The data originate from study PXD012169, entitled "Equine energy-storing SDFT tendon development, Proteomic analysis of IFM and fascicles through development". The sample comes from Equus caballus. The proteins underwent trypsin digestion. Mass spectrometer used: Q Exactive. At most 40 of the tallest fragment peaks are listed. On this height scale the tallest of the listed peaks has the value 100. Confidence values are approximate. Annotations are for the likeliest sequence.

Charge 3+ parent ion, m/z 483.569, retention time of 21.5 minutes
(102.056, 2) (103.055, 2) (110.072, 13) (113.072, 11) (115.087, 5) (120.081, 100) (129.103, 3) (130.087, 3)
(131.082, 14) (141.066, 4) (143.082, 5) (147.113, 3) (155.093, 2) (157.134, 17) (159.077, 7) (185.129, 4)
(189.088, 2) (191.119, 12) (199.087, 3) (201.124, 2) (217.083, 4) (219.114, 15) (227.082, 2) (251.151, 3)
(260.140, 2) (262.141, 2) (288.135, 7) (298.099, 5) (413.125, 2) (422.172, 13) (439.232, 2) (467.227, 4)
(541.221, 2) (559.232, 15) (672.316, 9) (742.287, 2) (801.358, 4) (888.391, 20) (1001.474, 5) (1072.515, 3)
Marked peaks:
imm(F) 120.081
y7 888.391
internal-AL-CO 157.134
internal-FA 219.114
y4 559.232
a2 131.082
imm(H) 110.072
y3 422.172
internal-FA-CO 191.119
y5 672.316
b2 159.077
b3-H2O 288.135
internal-AA-CO 115.087
y8 1001.474
internal-HC[Carbamidomethyl] 298.099
internal-AA 143.082
internal-SE 217.083
internal-AL 185.129
internal-SELH 467.227
b2-H2O 141.066
y6 801.358
y1 147.113
y9 1072.515
y1-H2O 129.103
internal-LH 251.151
y1-NH3 130.087
y2 262.141
internal-HC[Carbamidomethyl]D 413.125
imm(E) 102.056
internal-LS 201.124
internal-SE-CO 189.088
y4-H2O 541.221
Candidates:
* GTFAALSELHC[Carbamidomethyl]DK, 99%
Intensity explained: 92%
Neutral mass: 1447.685 Da
Order not fixed by the main ion series: G1-T2, F3-A4